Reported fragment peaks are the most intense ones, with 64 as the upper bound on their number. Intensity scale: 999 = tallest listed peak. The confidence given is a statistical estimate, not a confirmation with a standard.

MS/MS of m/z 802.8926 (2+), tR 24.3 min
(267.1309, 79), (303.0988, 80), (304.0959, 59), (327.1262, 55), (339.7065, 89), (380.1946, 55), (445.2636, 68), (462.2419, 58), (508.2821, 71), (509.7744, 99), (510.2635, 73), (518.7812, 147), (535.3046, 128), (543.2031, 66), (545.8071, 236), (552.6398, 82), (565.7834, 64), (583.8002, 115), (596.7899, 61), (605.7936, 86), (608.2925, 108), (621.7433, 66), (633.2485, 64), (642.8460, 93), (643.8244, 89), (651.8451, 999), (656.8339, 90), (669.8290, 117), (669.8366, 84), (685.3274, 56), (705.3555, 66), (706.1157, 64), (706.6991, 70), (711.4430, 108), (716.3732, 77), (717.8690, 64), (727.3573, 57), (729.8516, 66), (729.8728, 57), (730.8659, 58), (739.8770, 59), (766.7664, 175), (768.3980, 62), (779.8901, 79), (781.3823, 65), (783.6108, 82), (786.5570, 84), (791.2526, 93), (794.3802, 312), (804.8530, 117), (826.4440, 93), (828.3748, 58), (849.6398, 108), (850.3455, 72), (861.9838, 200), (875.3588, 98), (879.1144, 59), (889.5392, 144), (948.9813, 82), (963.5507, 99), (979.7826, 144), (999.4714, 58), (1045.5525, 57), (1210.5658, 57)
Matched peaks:
267.13 y2
303.10 b2
445.26 y7++
508.28 y4
545.81 y9++
596.79 b10-H2O++
605.79 b10++
642.85 y11-H2O++
651.85 y11++
669.83 b11++
716.37 y12++
794.38 prec-NH3++
889.54 y7
1210.57 b10
Peptide call: [Acetyl]-MEPDNSPRKIQFT
How sure: high, 99%
Lower-ranked matches: none
Modified residues: acetylation on the N-terminus; Precursor error: +2.6 ppm; Matched intensity: 37%; Cleavages seen: 7 of 12; Protein's organism: Mus musculus; Measured neutral mass: 1603.771 Da; Order taken from the database: P3-D4, N5-S6, P7-K9, F12-T13

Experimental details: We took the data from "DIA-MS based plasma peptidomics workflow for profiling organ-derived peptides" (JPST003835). Derived from Mus musculus. Sample details: material: kidney; extract: endogenous peptide extract. Enzyme: none (no digestion step). The data come from timsTOF HT.